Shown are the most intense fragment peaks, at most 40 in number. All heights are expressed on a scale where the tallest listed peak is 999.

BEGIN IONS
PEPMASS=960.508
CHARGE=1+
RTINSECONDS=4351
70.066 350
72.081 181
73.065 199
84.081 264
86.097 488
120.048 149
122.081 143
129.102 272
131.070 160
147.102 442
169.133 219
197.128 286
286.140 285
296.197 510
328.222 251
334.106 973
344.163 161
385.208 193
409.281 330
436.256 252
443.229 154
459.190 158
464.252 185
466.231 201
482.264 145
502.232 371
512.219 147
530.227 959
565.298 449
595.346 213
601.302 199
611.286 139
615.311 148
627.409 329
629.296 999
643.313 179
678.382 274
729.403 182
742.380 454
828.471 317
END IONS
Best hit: ADM(ox)PVVITV, 99%
PTMs: oxidation on M3; Calculated monoisotopic mass: 959.4998 Da; Bond coverage: 4 of 8; Organism: Homo sapiens
Peak labels:
m/z 629.30: b6
m/z 334.11: b3
m/z 530.23: b5
m/z 296.20: int. PVV
m/z 86.10: imm(L/I)
m/z 742.38: b7
m/z 565.30: b6-CH4SO
m/z 502.23: a5
m/z 70.07: imm(P)
m/z 409.28: int. PVVI
m/z 627.41: y6
m/z 197.13: int. PV
m/z 678.38: b7-CH4SO
m/z 169.13: int. PV-CO
m/z 466.23: b5-CH4SO
m/z 601.30: a6
m/z 72.08: imm(V)
m/z 344.16: int. M(ox)PV
m/z 459.19: int. DM(ox)PV
m/z 443.23: int. M(ox)PVV
m/z 512.22: b5-H2O
m/z 611.29: b6-H2O

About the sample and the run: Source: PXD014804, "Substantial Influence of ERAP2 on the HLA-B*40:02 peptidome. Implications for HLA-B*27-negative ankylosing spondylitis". The sample was sourced from Homo sapiens. Sample details: strain: HMy2.C1R transfected with HLA-B*40:02; material: B lymphoblastoid cells; extract: HLA class I-bound peptides (W6/32 immunoaffinity, acid elution). No protease was added before measurement. Mass spectrometer Q Exactive, fragmentation HCD.